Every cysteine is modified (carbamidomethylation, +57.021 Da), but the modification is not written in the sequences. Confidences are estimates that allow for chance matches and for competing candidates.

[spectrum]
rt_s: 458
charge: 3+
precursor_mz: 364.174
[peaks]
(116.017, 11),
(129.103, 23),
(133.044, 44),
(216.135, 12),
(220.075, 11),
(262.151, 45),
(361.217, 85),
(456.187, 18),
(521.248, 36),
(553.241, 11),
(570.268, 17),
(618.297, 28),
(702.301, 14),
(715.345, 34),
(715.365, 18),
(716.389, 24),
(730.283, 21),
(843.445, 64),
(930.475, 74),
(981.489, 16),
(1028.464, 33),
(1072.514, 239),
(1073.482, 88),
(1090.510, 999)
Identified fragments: 133.04: a1 | 220.08: a2 | 262.15: y2 | 361.22: y3 | 456.19: b4-NH3 | 521.25: y4 | 553.24: b5-NH3 | 570.27: b5 | 618.30: y5 | 715.35: y6 | 843.45: y7 | 930.48: y8 | 1090.51: precursor
Match: CSKPPCVSR
ID confidence: 0.99
Close rivals: -
PTMs: only the fixed ones; Chemical formula: C43H75N15O14S2; Bonds covered: 7 of 8; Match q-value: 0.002; Neutral mass: 1089.500 Da; Residues the ladder does not order: S8-R9

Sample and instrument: Digestion enzyme: trypsin. The mass spectrometer used for acquisition was TripleTOF 6600.